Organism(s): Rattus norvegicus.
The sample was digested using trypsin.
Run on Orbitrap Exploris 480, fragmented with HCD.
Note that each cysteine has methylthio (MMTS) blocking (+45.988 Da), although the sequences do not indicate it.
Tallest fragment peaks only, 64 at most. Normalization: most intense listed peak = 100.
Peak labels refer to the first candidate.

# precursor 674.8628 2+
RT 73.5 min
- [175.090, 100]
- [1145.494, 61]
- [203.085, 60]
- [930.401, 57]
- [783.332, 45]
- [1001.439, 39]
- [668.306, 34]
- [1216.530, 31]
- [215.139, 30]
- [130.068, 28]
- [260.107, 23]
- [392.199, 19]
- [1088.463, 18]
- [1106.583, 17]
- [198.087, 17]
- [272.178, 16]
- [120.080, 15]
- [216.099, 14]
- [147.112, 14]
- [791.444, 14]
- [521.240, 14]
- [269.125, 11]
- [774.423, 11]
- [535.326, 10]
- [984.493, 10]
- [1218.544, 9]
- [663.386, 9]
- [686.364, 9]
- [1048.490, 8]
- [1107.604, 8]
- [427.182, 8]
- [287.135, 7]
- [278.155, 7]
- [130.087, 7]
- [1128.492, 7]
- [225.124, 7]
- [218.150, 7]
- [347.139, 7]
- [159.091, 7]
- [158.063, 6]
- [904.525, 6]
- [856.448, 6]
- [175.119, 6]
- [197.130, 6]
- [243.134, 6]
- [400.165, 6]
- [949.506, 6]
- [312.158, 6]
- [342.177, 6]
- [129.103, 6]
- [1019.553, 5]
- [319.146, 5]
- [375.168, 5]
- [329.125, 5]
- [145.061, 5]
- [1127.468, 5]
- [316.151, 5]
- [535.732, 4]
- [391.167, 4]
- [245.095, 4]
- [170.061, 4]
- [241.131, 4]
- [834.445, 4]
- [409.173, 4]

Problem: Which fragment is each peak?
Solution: 147.112 = y1, 218.150 = y2, 535.326 = y5, 663.386 = y6, 791.444 = y7, 904.525 = y8, 1019.553 = y9, 1106.583 = y10, 243.134 = b2, 129.103 = y1-H2O, 130.087 = y1-NH3, 225.124 = b2-H2O, 312.158 = b3-H2O, 427.182 = b4-H2O, 215.139 = a2, 316.151 = LSD internal, 120.080 = immonium F

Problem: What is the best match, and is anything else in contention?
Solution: ELSDIQQGFLAK [99%]
Apparently also in the isolation window: MAGSAFDFENMK, 2+, precursor 674.29. Ions: 203.085 = b2, 260.107 = b3, 278.155 = y2, 347.139 = b4, 392.199 = y3, 521.240 = y4, 668.306 = y5, 783.332 = y6, 930.401 = y7, 1001.439 = y8, 1145.494 = y10, 1216.530 = y11